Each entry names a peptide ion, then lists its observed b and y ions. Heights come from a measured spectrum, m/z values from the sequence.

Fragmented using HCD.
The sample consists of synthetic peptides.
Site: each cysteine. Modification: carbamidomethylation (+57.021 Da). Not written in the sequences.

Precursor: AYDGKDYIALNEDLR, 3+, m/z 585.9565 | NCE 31
  175.119 -> 277 y1
  235.108 -> 143 b2
  288.203 -> 595 y2
  403.230 -> 130 y3
  532.273 -> 246 y4
  535.251 -> 85 b5
  646.315 -> 1000 y5
  759.400 -> 448 y6
  761.381 -> 146 y13^2+
  813.341 -> 392 b7
  830.437 -> 623 y7
  926.425 -> 273 b8
  997.463 -> 303 b9

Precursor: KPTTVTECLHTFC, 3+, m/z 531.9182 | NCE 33
  179.048 -> 1000 y1
  226.155 -> 96 b2
  314.687 -> 23 b6^2+
  326.117 -> 38 y2
  327.203 -> 43 b3
  379.208 -> 7 b7^2+
  419.173 -> 21 y6^2+
  427.165 -> 19 y3
  428.250 -> 175 b4
  459.223 -> 6 b8^2+
  527.319 -> 230 b5
  534.218 -> 7 y8^2+
  564.224 -> 84 y4
  584.295 -> 85 b10^2+
  628.366 -> 73 b6
  634.819 -> 83 b11^2+
  677.308 -> 60 y5
  708.353 -> 25 b12^2+
  757.409 -> 45 b7
  837.338 -> 93 y6
  917.440 -> 15 b8
  966.381 -> 33 y7
  1030.524 -> 26 b9
  1067.428 -> 14 y8

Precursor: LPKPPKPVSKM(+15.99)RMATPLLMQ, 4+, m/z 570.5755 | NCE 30
  147.076 -> 1000 y1
  211.144 -> 96 b2
  278.117 -> 335 y2
  331.223 -> 8 b6^2+
  339.239 -> 105 b3
  391.201 -> 12 y3
  436.292 -> 13 b4
  560.321 -> 117 b15^3+
  592.672 -> 229 b16^3+
  630.367 -> 491 b17^3+
  661.440 -> 13 b6
  668.062 -> 268 b18^3+
  702.385 -> 15 y6
  711.742 -> 33 b19^3+
  839.978 -> 112 b15^2+
  888.505 -> 27 b16^2+
  945.047 -> 434 b17^2+
  1001.589 -> 257 b18^2+

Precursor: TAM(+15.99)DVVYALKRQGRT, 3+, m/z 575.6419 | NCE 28
  120.066 -> 12 y1
  173.092 -> 259 b2
  309.178 -> 6 y5^2+
  320.127 -> 55 b3
  373.225 -> 11 y6^2+
  429.767 -> 13 y7^2+
  435.154 -> 66 b4
  465.286 -> 44 y8^2+
  534.223 -> 40 b5
  546.817 -> 242 y9^2+
  596.352 -> 637 y10^2+
  633.291 -> 9 b6
  645.886 -> 309 y11^2+
  703.399 -> 946 y12^2+
  776.917 -> 1000 y13^2+
  803.430 -> 6 b14^2+
  812.435 -> 100 y14^2+

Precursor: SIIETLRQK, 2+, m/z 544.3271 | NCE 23
  147.113 -> 109 y1
  201.123 -> 352 b2
  275.171 -> 38 y2
  314.207 -> 132 b3
  387.727 -> 70 y6^2+
  431.272 -> 57 y3
  443.250 -> 68 b4
  444.269 -> 1000 y7^2+
  471.274 -> 15 b8^2+
  500.811 -> 56 y8^2+
  645.404 -> 298 y5
  774.447 -> 515 y6
  813.483 -> 68 b7
  887.531 -> 505 y7
  941.541 -> 61 b8

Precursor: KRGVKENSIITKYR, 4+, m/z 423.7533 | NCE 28
  175.119 -> 75 y1
  233.642 -> 62 y3^2+
  284.166 -> 208 y4^2+
  285.198 -> 155 b5^2+
  300.507 -> 37 b8^3+
  332.194 -> 39 y8^3+
  338.182 -> 390 y2
  340.708 -> 203 y5^2+
  349.719 -> 44 b6^2+
  397.250 -> 28 y6^2+
  406.741 -> 40 b7^2+
  409.579 -> 47 b11^3+
  417.907 -> 53 y10^3+
  440.766 -> 77 y7^2+
  450.257 -> 415 b8^2+
  466.277 -> 391 y3
  497.788 -> 369 y8^2+
  506.799 -> 1000 b9^2+
  562.309 -> 170 y9^2+
  563.341 -> 266 b10^2+
  567.325 -> 937 y4
  569.388 -> 47 b5
  613.864 -> 58 b11^2+
  626.356 -> 22 y10^2+
  680.409 -> 355 y5